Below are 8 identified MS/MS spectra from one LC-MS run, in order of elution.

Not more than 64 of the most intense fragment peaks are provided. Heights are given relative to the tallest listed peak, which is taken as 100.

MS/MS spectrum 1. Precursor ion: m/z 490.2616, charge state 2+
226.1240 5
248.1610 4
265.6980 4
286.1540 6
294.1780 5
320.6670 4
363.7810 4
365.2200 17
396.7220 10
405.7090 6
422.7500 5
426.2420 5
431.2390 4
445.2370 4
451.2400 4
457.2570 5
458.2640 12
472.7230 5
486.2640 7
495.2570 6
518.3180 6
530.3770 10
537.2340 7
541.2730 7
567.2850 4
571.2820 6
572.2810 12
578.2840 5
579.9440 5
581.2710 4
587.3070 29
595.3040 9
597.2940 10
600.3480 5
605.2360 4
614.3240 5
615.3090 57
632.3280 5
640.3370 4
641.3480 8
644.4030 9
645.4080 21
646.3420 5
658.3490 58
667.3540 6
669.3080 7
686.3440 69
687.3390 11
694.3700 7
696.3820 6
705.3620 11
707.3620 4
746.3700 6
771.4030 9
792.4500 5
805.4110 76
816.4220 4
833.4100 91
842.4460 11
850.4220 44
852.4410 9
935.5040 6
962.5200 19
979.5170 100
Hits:
* ERVTEAFK, very strong
Identified fragments:
m/z 294.18: y(2)
m/z 365.22: y(3)
m/z 595.30: y(5)
m/z 694.37: y(6)
m/z 286.15: b(2)
m/z 486.26: b(4)
m/z 615.31: b(5)
m/z 686.34: b(6)
m/z 833.41: b(7)
m/z 578.28: y(5)-NH3
m/z 597.29: b(5)-H2O
m/z 669.31: b(6)-NH3
m/z 587.31: a(5)
m/z 658.35: a(6)
m/z 805.41: a(7)
m/z 979.52: precursor

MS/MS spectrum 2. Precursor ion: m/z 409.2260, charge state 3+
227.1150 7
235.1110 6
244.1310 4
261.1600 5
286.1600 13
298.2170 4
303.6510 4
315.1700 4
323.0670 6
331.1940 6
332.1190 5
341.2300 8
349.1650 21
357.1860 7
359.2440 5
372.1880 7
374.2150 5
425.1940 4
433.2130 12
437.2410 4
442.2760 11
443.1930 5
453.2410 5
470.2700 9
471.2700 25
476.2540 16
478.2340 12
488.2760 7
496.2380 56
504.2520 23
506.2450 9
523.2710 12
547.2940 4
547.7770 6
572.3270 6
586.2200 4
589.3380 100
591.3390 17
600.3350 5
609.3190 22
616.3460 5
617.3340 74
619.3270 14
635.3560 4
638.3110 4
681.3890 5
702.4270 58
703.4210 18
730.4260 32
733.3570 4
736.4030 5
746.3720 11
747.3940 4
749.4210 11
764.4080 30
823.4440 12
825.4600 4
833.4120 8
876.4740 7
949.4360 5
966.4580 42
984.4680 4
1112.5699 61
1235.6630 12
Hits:
* LAREFIFSDK, very strong
Identified fragments:
m/z 349.17: y(3)
m/z 496.24: y(4)
m/z 609.32: y(5)
m/z 1112.57: y(9)
m/z 341.23: b(3)
m/z 470.27: b(4)
m/z 617.33: b(5)
m/z 730.43: b(6)
m/z 244.13: y(2)-H2O
m/z 478.23: y(4)-H2O
m/z 547.78: y(9)-H2O²⁺
m/z 453.24: b(4)-NH3
m/z 442.28: a(4)
m/z 702.43: a(6)
m/z 357.19: int ARE
m/z 504.25: int AREF

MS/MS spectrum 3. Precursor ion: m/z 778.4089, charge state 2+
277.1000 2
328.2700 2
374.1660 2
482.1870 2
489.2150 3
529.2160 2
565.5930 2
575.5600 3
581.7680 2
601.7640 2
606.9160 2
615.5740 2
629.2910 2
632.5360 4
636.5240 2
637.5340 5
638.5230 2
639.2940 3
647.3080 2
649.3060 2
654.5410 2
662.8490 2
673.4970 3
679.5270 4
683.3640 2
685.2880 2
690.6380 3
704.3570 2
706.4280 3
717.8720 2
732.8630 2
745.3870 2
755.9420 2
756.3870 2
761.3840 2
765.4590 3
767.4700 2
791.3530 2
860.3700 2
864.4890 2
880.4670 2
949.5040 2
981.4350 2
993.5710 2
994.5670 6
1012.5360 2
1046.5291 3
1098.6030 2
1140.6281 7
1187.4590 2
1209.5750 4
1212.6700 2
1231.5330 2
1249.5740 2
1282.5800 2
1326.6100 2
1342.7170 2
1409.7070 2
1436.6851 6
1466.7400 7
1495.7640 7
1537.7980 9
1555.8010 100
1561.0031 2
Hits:
* TNEAFIDRVYTVK, strong
Identified fragments:
m/z 765.46: y(6)
m/z 993.57: y(8)
m/z 1140.63: y(9)
m/z 791.35: b(7)
m/z 1046.53: b(9)
m/z 1209.58: b(10)
m/z 1409.71: b(12)
m/z 647.31: b(11)-NH3²⁺
m/z 1555.80: precursor

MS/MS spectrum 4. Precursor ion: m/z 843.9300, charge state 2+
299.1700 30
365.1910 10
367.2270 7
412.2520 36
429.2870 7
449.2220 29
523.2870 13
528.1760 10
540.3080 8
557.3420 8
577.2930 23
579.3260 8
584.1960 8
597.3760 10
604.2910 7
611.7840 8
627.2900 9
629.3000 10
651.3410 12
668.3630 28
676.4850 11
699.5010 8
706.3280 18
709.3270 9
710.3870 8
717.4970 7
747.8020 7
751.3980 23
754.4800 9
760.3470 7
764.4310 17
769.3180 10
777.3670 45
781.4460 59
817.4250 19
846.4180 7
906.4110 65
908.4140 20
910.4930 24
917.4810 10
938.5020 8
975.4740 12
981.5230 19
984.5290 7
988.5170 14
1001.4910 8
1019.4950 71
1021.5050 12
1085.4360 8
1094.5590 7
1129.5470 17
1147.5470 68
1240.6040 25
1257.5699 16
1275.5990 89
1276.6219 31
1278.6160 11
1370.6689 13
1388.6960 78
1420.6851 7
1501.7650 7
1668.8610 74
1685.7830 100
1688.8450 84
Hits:
* NAIIQQIEAEQTNSK, very strong
Identified fragments:
m/z 577.29: y(5)
m/z 706.33: y(6)
m/z 777.37: y(7)
m/z 906.41: y(8)
m/z 1019.50: y(9)
m/z 1147.55: y(10)
m/z 1275.60: y(11)
m/z 1388.70: y(12)
m/z 1501.77: y(13)
m/z 751.40: y(13)²⁺
m/z 299.17: b(3)
m/z 412.25: b(4)
m/z 540.31: b(5)
m/z 668.36: b(6)
m/z 781.45: b(7)
m/z 910.49: b(8)
m/z 981.52: b(9)
m/z 760.35: y(7)-NH3
m/z 1001.49: y(9)-H2O
m/z 1129.55: y(10)-H2O
m/z 629.30: y(11)-H2O²⁺
m/z 1370.67: y(12)-H2O
m/z 523.29: b(5)-NH3
m/z 651.34: b(6)-NH3
m/z 764.43: b(7)-NH3

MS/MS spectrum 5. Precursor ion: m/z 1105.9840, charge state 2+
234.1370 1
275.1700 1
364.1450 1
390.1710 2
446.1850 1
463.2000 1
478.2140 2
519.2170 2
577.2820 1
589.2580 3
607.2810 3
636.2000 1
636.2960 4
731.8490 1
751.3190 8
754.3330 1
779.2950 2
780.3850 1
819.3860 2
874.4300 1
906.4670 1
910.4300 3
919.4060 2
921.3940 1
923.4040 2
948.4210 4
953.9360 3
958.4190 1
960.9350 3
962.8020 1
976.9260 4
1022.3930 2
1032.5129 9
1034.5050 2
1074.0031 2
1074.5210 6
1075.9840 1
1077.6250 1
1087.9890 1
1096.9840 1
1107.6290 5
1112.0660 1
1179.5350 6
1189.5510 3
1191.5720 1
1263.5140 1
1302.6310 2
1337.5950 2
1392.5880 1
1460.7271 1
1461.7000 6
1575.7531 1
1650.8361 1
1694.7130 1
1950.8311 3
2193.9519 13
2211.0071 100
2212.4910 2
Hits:
* M(ox)IEAGAC(cam)C(cam)IQIENQVSDEK, strong
Identified fragments:
m/z 478.21: y(4)
m/z 577.28: y(5)
m/z 819.39: y(7)
m/z 948.42: y(8)
m/z 1189.55: y(10)
m/z 1302.63: y(11)
m/z 731.85: y(12)²⁺
m/z 1950.83: y(17)
m/z 390.17: b(3)
m/z 589.26: b(6)
m/z 1022.39: b(9)
m/z 1392.59: b(12)
m/z 1096.98: precursor-H2O²⁺
Another precursor seems to contribute: AYASSGVDPAIM(ox)GTGPIC(cam)ATQK/2 at m/z 1106.01, with y(2) 275.17, y(5) 607.28, b(7) 636.30, b(8) 751.32, b(10) 919.41, y(10) 1032.51, b(12) 1179.54, b(14) 1337.60

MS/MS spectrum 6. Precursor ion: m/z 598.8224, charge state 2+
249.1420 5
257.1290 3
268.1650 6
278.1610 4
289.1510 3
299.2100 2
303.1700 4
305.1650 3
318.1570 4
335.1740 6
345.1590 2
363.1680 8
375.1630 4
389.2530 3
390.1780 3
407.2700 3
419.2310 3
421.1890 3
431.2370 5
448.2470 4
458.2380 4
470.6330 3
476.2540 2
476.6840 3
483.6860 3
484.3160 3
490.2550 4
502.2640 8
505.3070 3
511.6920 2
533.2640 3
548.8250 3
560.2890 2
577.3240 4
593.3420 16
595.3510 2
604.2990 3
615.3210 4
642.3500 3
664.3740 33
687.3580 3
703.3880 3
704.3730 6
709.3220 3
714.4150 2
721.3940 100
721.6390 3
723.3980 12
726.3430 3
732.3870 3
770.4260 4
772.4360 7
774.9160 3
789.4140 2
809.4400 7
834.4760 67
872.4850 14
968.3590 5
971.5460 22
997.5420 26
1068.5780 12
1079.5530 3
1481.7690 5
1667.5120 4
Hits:
* GAAYLGAGFTIR, very strong
Identified fragments:
m/z 389.25: y(3)
m/z 593.34: y(5)
m/z 664.37: y(6)
m/z 721.39: y(7)
m/z 834.48: y(8)
m/z 997.54: y(9)
m/z 1068.58: y(10)
m/z 363.17: b(4)
m/z 476.25: b(5)
m/z 533.26: b(6)
m/z 604.30: b(7)
m/z 703.39: y(7)-H2O
m/z 704.37: y(7)-NH3
m/z 345.16: b(4)-H2O
m/z 458.24: b(5)-H2O

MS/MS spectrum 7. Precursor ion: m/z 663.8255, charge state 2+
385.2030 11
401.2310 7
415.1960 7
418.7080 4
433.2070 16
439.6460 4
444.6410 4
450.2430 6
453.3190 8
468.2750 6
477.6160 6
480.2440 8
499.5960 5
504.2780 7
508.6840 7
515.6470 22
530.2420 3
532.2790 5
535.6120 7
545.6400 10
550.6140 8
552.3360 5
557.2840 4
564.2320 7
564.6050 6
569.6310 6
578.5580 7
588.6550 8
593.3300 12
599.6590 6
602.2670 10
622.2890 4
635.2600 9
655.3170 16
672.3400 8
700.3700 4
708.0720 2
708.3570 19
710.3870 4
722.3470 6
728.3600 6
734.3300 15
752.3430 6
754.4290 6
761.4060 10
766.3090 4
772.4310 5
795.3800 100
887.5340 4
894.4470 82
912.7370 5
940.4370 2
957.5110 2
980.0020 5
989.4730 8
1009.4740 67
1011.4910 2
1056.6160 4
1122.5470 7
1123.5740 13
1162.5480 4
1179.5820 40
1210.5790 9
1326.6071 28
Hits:
* FGLDVSDLEGFK, very strong
Identified fragments:
m/z 480.24: y(4)
m/z 593.33: y(5)
m/z 708.36: y(6)
m/z 795.38: y(7)
m/z 894.45: y(8)
m/z 1009.47: y(9)
m/z 1122.55: y(10)
m/z 1179.58: y(11)
m/z 433.21: b(4)
m/z 532.28: b(5)
m/z 734.33: b(7)
m/z 415.20: b(4)-H2O
m/z 1162.55: b(11)-H2O
m/z 504.28: a(5)
m/z 655.32: precursor-NH3²⁺
m/z 385.20: int GLDV

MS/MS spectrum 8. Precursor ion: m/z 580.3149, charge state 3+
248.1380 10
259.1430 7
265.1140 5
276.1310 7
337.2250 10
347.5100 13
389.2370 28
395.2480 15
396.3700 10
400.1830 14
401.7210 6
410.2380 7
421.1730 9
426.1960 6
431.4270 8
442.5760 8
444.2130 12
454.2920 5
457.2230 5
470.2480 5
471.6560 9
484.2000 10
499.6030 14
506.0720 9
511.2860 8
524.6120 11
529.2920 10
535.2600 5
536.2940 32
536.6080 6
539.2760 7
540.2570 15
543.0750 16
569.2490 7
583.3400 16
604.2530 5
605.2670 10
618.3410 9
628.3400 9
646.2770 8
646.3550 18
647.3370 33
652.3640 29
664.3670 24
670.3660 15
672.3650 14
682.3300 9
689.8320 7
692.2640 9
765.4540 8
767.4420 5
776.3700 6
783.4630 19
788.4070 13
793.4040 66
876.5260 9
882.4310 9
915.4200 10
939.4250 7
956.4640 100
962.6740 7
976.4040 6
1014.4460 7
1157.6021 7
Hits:
* LLVQESIYEQFIEK, strong
Identified fragments:
m/z 389.24: y(3)
m/z 664.37: y(5)
m/z 793.40: y(6)
m/z 956.46: y(7)
m/z 454.29: b(4)
m/z 583.34: b(5)
m/z 670.37: b(6)
m/z 783.46: b(7)
m/z 646.36: y(5)-H2O
m/z 647.34: y(5)-NH3
m/z 776.37: y(6)-NH3
m/z 939.43: y(7)-NH3
m/z 652.36: b(6)-H2O
m/z 765.45: b(7)-H2O
m/z 248.14: int QF-CO
m/z 276.13: int QF

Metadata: For digestion, trypsin was used. The mass spectrometer was timsTOF Pro.